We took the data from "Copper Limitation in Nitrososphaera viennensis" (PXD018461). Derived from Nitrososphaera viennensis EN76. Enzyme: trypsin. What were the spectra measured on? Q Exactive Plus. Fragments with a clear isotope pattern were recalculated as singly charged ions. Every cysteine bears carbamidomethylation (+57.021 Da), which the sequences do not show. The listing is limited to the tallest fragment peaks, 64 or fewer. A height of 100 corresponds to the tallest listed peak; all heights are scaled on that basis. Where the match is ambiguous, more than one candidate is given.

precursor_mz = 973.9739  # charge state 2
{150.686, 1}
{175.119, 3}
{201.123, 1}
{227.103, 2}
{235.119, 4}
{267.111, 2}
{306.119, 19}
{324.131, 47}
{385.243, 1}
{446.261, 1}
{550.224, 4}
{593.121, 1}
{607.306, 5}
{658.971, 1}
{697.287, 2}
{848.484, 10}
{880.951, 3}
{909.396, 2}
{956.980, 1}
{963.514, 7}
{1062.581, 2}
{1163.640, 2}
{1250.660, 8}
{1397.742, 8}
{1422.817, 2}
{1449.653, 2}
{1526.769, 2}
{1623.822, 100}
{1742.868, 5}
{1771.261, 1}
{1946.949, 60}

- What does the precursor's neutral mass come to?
  Mass (neutral) 1945.933 Da, computed as (m/z − 1.00728) × 2.

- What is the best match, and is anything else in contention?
  GEHPEFSTVDKLGMMIR
Chance of being right: 0.99

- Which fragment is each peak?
  1623.822 y14; 1946.949 p; 324.131 b3; 306.119 b3-H2O; 848.484 y7; 1397.742 y12; 1250.660 y11; 963.514 y8; 607.306 y5; 1742.868 y15-H2O; 550.224 b5; 235.119 int HP; 175.119 y1; 880.951 y15++; 227.103 int PE; 697.287 b6; 267.111 int EH; 1062.581 y9; 1163.640 y10; 1526.769 y13; 201.123 int TV

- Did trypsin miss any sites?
  The number of missed sites is 1: after K11.

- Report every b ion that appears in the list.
  b3, b5 and b6.

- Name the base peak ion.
  That's y14 at m/z 1623.822, in other words the last 14 residues (PEFSTVDKLGMMIR), charge 1+.